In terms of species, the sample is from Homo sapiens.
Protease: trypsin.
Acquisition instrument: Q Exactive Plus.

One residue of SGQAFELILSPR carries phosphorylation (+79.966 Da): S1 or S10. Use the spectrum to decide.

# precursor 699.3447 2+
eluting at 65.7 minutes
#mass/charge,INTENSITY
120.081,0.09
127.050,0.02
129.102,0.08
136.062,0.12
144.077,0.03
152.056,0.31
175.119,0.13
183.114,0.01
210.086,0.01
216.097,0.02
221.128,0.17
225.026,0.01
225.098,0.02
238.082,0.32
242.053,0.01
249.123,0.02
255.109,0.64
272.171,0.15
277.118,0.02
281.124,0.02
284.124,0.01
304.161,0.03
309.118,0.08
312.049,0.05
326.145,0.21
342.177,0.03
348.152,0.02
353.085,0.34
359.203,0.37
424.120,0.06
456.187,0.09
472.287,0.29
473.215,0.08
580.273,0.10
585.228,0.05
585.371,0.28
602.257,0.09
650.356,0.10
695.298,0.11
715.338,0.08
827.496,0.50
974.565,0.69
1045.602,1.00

Checked against y7 at 827.496, y8 at 974.565 and y9 at 1045.602: S1 fits, no fit for S10. The site is S1: S(ph)GQAFELILSPR.

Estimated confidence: 0.99
Marked peaks: 1045.602 [y9] | 974.565 [y8] | 255.109 [b3-H3PO4] | 827.496 [y7] | 359.203 [y3] | 353.085 [b3] | 472.287 [y4] | 585.371 [y5] | 326.145 [b4-H3PO4] | 272.171 [y2] | 175.119 [y1] | 650.356 [precursor-H3PO4^2] | 120.081 [immonium F] | 602.257 [b6-H3PO4] | 473.215 [b5-H3PO4] | 715.338 [b7-H3PO4] | 424.120 [b4] | 342.177 [y3-NH3] | 277.118 [int FE] | 348.152 [int AFE] | 127.050 [b2-H3PO4] | 249.123 [int FE-CO] | 225.026 [b2]